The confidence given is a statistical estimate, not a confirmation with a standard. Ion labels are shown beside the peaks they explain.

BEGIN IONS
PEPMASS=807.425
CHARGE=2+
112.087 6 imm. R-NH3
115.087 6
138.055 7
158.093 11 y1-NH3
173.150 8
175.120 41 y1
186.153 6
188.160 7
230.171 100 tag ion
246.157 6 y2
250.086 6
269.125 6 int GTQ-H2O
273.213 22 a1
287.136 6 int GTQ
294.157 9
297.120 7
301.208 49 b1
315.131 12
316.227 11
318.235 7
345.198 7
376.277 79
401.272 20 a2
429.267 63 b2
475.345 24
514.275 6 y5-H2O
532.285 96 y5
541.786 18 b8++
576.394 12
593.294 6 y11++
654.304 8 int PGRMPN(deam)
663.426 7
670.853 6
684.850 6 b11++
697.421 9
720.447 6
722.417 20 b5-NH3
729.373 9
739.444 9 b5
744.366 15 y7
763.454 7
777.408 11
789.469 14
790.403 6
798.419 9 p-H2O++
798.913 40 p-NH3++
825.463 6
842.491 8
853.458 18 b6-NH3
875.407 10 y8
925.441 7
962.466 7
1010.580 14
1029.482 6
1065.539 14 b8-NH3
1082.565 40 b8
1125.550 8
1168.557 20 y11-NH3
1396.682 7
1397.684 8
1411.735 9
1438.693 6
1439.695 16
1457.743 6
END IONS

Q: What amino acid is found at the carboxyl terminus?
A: Arginine [R].

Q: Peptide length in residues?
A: Peptide length = 13 residues.

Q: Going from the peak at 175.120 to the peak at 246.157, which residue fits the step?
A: The interval measures 71.037 and matches alanine (A), residue mass 71.037.

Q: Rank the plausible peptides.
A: (tmt)-AQPGRMPN(deam)GTQAR
Confidence in the match: near certain, 99%
Could also be: none in contention

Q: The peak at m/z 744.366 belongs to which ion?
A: Ion y7 is the peak at m/z 744.366: the last 7 residues (PNGTQAR), charge 1+.

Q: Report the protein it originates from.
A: Sushi domain-containing protein 2 (Susd2, Q9DBX3), residues 484 to 496.